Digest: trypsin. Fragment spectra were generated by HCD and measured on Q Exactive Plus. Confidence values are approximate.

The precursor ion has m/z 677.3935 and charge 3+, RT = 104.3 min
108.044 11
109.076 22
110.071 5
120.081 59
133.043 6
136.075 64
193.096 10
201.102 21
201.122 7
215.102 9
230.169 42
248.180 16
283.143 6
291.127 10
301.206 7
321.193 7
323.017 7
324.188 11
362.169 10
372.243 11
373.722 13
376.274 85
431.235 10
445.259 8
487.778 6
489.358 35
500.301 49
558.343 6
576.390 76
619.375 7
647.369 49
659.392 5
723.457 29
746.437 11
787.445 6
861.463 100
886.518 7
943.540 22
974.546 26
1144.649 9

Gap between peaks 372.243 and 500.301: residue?
gap=128.058; residue=glutamine (Q); residue mass=128.059

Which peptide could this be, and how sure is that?
[TMT6plex]-AAQFVDLLGYFSLK[TMT6plex]
How sure: very strong, 99%

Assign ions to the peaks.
{"y1 +K[TMT6plex]": 376.274, "y2 +L": 489.358, "y3 +S": 576.390, "y4 +F": 723.457, "y5 +Y": 886.518, "y6 +G": 943.540, "b1 +[TMT6plex]-A": 301.206, "b2 +A": 372.243, "b3 +Q": 500.301, "b4 +F": 647.369, "b5 +V": 746.437, "b6 +D": 861.463, "b7 +L": 974.546, "b9 +LG": 1144.649, "a4": 619.375, "int SL": 201.122, "int VD": 215.102, "int FVD": 362.169, "Imm-F": 120.081, "Imm-Y": 136.075, "tag ion": 230.169}

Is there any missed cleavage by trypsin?
None.

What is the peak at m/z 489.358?
At m/z 489.358 the ion is y2, which denotes the last 2 residues (LK), charge 1+.

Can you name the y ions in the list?
y1, y2, y3, y4, y5 and y6.